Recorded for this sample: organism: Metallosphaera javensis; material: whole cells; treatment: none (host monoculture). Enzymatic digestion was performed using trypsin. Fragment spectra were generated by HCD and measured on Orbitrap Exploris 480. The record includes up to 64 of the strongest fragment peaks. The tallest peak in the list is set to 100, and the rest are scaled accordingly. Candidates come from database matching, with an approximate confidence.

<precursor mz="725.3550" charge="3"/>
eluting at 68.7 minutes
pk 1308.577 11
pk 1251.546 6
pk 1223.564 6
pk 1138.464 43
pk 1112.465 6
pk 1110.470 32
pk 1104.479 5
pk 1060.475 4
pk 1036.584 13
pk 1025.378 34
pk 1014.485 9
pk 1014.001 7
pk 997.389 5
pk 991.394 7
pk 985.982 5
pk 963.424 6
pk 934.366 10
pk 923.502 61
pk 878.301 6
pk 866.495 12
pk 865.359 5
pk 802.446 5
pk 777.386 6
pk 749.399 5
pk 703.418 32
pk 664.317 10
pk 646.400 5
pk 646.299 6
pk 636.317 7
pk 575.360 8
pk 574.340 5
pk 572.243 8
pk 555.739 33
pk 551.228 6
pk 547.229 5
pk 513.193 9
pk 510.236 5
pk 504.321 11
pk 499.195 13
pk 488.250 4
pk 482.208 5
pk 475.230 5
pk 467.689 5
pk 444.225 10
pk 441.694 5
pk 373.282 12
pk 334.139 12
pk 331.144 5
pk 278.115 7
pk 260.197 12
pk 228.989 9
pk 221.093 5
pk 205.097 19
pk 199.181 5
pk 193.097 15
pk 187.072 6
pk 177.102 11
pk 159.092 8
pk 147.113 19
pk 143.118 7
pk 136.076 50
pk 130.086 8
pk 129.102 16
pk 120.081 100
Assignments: y1 147.11, y2 260.20, y3 373.28, y4 504.32, y5 575.36, y6 646.40, y7 703.42, y8 866.50, y9 923.50, y10 1036.58, y18^2 1014.00, b2 205.10, b3 334.14, b7 865.36, b8 1025.38, b8^2 513.19, b9 1138.46, b10 1251.55, b11 1308.58, b18^2 1014.49, y1-18 129.10, y1-17 130.09, a2 177.10, a8 997.39, a9 1110.47, a10 1223.56, internal GE 187.07, internal GY-28 193.10, internal GY 221.09, internal GYG 278.12, internal GAAM 331.14, internal C[+57.0215]LIG 444.23, immonium F 120.08, immonium Y 136.08
Best hit: FGEMERDC[+57.0215]LIGYGAAMLIK, high
Mods: carbamidomethylation on C8; Chemical formula: C95H152N24O28S3; Precursor mass error: +2.8 ppm; Matched intensity: 74%; Cleavages seen: 15 of 18; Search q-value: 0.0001; Measured neutral mass: 2173.043 Da; Residues whose order the peaks leave open: M4-D7